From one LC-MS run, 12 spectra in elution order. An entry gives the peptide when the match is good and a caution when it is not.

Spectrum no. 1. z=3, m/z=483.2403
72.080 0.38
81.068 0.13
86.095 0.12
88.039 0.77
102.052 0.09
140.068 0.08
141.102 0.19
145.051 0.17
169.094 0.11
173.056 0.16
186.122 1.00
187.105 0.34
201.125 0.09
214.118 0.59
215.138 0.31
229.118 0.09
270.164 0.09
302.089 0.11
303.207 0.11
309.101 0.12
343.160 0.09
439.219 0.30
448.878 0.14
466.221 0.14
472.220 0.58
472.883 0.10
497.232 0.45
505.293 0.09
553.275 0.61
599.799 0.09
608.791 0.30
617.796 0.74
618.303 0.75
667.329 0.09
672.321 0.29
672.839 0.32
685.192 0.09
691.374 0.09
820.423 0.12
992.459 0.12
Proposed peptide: NVEIN[Deamidated]GESATEKR [99%]
Ion assignments: 72.080 [imm(V)], 86.095 [imm(L/I)], 173.056 [internal N[Deamidated]G], 186.122 [a_2+], 214.118 [b_2+], 229.118 [internal VE], 343.160 [b_3+], 439.219 [y_8++], 553.275 [y_10++], 608.791 [y_11-H2O++], 617.796 [y_11++], 618.303 [y_11++ 13C], 667.329 [y_12++], 691.374 [y_6+], 992.459 [y_9+]

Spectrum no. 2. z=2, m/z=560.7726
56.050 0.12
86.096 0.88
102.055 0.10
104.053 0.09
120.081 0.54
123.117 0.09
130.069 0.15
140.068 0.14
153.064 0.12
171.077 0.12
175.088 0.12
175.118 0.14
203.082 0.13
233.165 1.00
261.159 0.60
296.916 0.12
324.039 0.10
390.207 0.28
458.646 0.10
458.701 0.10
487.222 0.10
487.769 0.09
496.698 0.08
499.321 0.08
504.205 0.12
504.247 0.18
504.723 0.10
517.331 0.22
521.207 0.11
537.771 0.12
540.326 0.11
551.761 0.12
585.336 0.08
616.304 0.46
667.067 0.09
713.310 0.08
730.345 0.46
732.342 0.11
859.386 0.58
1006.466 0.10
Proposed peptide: IFENPESQR selected as M+1 [90%]
Ion assignments: 86.096 [imm(L/I)], 102.055 [imm(E)], 120.081 [imm(F)], 175.118 [y_1+], 233.165 [a_2+], 261.159 [b_2+], 390.207 [b_3+], 487.222 [b_4-NH3+], 504.247 [b_4+], 551.761 [p-NH3++], 616.304 [y_5+], 713.310 [b_6-NH3+], 730.345 [b_6+], 859.386 [y_7+], 1006.466 [y_8+]

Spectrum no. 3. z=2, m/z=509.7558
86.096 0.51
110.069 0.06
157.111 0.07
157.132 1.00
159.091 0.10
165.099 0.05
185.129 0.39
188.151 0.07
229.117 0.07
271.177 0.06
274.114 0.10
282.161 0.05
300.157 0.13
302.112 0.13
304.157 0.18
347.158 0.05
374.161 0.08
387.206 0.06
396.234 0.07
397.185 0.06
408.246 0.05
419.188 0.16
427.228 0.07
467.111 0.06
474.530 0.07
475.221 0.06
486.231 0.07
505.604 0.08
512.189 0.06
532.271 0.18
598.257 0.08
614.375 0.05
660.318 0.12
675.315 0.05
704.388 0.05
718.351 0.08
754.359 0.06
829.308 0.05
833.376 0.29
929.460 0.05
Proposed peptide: ALDWIDER selected as M+1 [98%]
Ion assignments: 86.096 [imm(L/I)], 157.132 [a_2+], 159.091 [imm(W)], 185.129 [b_2+], 229.117 [internal LD], 300.157 [b_3+], 302.112 [internal DW], 304.157 [y_2+], 419.188 [y_3+], 486.231 [b_4+], 532.271 [y_4+], 718.351 [y_5+], 833.376 [y_6+]

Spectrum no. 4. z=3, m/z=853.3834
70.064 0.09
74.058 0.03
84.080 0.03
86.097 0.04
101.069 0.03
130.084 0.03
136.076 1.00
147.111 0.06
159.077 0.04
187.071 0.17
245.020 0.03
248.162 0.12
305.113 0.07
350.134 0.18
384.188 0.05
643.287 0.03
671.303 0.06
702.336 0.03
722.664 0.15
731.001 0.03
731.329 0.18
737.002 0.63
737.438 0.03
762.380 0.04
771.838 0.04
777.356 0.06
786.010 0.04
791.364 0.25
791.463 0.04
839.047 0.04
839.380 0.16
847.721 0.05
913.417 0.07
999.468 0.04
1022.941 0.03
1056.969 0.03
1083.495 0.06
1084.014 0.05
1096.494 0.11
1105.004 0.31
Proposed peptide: DAYPDK[Carbamyl]GNLEAGETYEHTFETK [35%]
Ion assignments: 70.064 [imm(P)], 84.080 [imm(K-NH3)], 86.097 [imm(L/I)], 130.084 [y_1-NH3+], 136.076 [imm(Y)], 147.111 [y_1+], 159.077 [a_2+], 187.071 [b_2+], 248.162 [y_2+], 350.134 [b_3+], 384.188 [internal PDK[Carbamyl]], 671.303 [y_11++], 737.002 [y_19+++], 762.380 [y_6+], 791.364 [y_20+++], 913.417 [y_16++], 1096.494 [y_19-NH3++], 1105.004 [y_19++]

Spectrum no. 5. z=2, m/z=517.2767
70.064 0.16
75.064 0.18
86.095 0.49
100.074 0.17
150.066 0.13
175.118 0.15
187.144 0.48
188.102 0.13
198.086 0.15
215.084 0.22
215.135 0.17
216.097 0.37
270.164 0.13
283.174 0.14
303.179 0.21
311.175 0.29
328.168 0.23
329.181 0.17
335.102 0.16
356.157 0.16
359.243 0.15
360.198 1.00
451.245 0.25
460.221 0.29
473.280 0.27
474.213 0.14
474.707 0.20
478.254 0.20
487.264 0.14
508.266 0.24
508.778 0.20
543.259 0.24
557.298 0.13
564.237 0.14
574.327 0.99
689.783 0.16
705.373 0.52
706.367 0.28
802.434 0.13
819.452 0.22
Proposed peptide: [Carbamyl]-ATLMTLGQR [90%]
Ion assignments: 86.095 [imm(L/I)], 175.118 [y_1+], 188.102 [a_2+], 198.086 [b_2-H2O+], 216.097 [b_2+], 303.179 [y_2+], 311.175 [b_3-H2O+], 329.181 [b_3+], 360.198 [y_3+], 451.245 [y_8-H2O++], 460.221 [b_4+], 473.280 [y_4+], 508.266 [p-H2O++], 543.259 [b_5-H2O+], 557.298 [y_5-NH3+], 574.327 [y_5+], 705.373 [y_6+]

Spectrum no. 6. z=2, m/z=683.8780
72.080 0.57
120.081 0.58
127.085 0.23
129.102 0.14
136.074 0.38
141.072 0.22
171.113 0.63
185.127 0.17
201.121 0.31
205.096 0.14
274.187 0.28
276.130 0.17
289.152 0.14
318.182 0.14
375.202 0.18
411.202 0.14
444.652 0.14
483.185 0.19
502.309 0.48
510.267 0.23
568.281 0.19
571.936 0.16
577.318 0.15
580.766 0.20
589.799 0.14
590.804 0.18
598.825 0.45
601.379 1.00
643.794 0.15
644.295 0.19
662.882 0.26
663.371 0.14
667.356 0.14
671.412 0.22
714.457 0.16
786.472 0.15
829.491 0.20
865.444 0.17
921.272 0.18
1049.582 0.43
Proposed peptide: VAFGYDIVGK[Carbamyl]VR [90%]
Ion assignments: 72.080 [imm(V)], 120.081 [imm(F)], 136.074 [imm(Y)], 171.113 [b_2+], 205.096 [internal FG], 274.187 [y_2+], 318.182 [b_3+], 375.202 [b_4+], 483.185 [internal FGYD], 502.309 [y_4+], 598.825 [y_10++], 601.379 [y_5+], 714.457 [y_6+], 829.491 [y_7+], 865.444 [b_8+], 1049.582 [y_9+]

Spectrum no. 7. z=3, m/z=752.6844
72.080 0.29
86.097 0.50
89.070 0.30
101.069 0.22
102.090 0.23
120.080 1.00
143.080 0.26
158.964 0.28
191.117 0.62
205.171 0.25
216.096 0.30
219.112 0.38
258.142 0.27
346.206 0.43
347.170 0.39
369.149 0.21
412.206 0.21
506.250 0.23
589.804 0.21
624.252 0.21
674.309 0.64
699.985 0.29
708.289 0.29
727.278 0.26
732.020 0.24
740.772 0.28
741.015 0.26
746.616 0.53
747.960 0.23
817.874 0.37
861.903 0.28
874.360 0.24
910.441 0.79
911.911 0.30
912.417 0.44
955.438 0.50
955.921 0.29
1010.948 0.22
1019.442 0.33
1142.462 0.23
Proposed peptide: FAQSTSPDYDLVSC[Carbamidomethyl]IGFAQK plus a sodium ion in place of a proton (+21.982 Da), site not determined [40%]
Ion assignments: 72.080 [imm(V)], 86.097 [imm(L/I)], 101.069 [imm(Q)], 120.080 [imm(F)], 191.117 [a_2+], 216.096 [internal QS], 219.112 [b_2+], 258.142 [y_2-NH3+], 346.206 [y_3+], 347.170 [b_3+], 412.206 [y_7++], 817.874 [y_14++], 910.441 [y_8+], 911.911 [y_16++], 912.417 [y_16++ 13C], 955.438 [y_17++], 1010.948 [y_18-NH3++]

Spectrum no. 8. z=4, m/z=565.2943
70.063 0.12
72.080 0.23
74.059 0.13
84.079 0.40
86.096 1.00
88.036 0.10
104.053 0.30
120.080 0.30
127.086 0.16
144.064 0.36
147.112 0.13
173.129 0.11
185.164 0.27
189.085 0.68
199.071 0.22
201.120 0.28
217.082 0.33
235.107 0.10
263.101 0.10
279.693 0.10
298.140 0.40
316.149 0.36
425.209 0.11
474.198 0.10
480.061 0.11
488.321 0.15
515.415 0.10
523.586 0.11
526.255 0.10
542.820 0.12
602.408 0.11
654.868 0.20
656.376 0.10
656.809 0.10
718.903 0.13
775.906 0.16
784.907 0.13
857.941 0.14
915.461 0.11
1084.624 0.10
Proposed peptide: DTVLDFMQSHPVASELK[Carbamyl]AVK [35%]
Ion assignments: 70.063 [imm(P)], 72.080 [imm(V)], 74.059 [y_1++], 84.079 [imm(K-NH3)], 86.096 [imm(L/I)], 104.053 [imm(M)], 120.080 [imm(F)], 147.112 [y_1+], 189.085 [a_2+], 199.071 [b_2-H2O+], 217.082 [b_2+], 235.107 [internal DF-CO], 263.101 [internal DF], 298.140 [b_3-H2O+], 316.149 [b_3+], 488.321 [y_4+], 526.255 [b_5-H2O+], 542.820 [y_10++], 654.868 [y_12++], 718.903 [y_13++], 775.906 [y_14-NH3++], 857.941 [y_15++], 915.461 [y_16++], 1084.624 [y_10+]

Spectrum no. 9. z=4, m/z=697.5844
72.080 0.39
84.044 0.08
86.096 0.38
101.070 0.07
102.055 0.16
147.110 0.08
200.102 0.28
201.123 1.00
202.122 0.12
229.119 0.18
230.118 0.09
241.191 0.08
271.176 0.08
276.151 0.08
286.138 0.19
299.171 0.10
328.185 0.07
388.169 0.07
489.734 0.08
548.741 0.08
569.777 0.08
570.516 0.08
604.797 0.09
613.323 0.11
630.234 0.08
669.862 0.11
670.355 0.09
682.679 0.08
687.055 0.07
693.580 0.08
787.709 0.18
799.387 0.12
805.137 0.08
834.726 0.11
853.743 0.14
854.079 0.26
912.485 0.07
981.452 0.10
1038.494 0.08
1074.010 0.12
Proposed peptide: DLGAAVDALEEDEVIQNALGEHVTEK + a sodium ion in place of a proton (+21.982 Da) (site open) [40%]
Ion assignments: 72.080 [imm(V)], 84.044 [imm(E-H2O)], 86.096 [imm(L/I)], 101.070 [imm(Q)], 102.055 [imm(E)], 147.110 [y_1+], 200.102 [internal GAA], 201.123 [a_2+], 229.119 [b_2+], 276.151 [y_2+], 286.138 [b_3+], 299.171 [internal NAL], 604.797 [y_11-NH3++], 613.323 [y_5+], 669.862 [y_12++], 799.387 [y_7+], 834.726 [y_23+++], 853.743 [y_24+++], 854.079 [y_24+++ 13C], 912.485 [y_8+], 981.452 [y_17++]

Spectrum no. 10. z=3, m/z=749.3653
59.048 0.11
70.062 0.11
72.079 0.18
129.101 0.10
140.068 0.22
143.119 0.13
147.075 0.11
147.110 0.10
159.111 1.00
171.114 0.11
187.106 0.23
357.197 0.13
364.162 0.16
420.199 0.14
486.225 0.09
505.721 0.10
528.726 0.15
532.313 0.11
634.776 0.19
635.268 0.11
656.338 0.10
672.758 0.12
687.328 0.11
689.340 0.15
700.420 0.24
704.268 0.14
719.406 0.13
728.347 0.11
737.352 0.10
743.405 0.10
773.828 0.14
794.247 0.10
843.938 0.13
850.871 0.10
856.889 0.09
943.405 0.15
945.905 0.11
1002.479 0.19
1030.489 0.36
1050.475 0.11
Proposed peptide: no reliable match

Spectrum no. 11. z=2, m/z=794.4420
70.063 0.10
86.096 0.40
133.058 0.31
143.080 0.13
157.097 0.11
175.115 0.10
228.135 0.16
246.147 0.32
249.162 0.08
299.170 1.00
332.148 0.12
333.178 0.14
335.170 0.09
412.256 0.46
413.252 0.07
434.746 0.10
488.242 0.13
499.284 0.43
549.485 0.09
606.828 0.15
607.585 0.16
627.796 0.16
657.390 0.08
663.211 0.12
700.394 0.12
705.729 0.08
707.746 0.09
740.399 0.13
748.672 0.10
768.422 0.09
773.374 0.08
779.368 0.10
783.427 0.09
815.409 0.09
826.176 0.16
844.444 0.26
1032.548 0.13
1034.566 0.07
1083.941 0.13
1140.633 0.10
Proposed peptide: [Carbamyl]-IAAISGPYLNLVSLN [90%]
Ion assignments: 70.063 [imm(P)], 86.096 [imm(L/I)], 133.058 [y_1+], 143.080 [internal AA], 157.097 [b_1+], 228.135 [b_2+], 246.147 [y_2+], 299.170 [b_3+], 333.178 [y_3+], 412.256 [b_4+], 499.284 [b_5+]

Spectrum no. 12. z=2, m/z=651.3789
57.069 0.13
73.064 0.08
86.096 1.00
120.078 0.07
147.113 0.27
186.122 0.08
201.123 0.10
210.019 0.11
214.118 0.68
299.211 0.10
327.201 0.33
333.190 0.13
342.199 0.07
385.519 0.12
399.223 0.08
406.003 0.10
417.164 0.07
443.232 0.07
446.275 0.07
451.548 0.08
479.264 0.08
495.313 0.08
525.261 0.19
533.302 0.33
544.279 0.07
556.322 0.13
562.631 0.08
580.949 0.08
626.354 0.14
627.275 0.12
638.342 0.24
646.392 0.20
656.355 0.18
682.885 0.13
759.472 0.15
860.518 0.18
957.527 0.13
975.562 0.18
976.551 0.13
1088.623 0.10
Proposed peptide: [Carbamyl]-GLLDTILSLWK [90%]
Ion assignments: 86.096 [imm(L/I)], 147.113 [y_1+], 186.122 [a_2+], 201.123 [internal LS], 214.118 [b_2+], 299.211 [a_3+], 327.201 [b_3+], 333.190 [y_2+], 342.199 [internal LLD], 446.275 [y_3+], 479.264 [y_8-H2O++], 525.261 [b_5-H2O+], 533.302 [y_4+], 638.342 [b_6-H2O+], 646.392 [y_5+], 656.355 [b_6+], 759.472 [y_6+], 860.518 [y_7+], 957.527 [y_8-H2O+], 975.562 [y_8+], 1088.623 [y_9+]

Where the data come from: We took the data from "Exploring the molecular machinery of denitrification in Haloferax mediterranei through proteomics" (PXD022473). Biological source: Haloferax mediterranei ATCC 33500. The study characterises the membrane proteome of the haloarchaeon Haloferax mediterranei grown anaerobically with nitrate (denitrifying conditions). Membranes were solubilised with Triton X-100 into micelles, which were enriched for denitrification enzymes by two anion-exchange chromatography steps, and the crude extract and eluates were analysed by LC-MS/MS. Sample conditions: strain: R-4 (ATCC 33500); material: membrane fraction (detergent micelles); genotype: wild type; treatment: anaerobic with 50 mM nitrate (denitrifying); time: 6 days anaerobic incubation; medium: 20% salt water with 0.5% yeast extract; extract: Triton X-100 solubilised membrane proteins; method: reversed-phase peptide LC, positive ESI QTOF, Auto MS/MS. Protein digestion was performed with trypsin. Fragmentation was done with CID.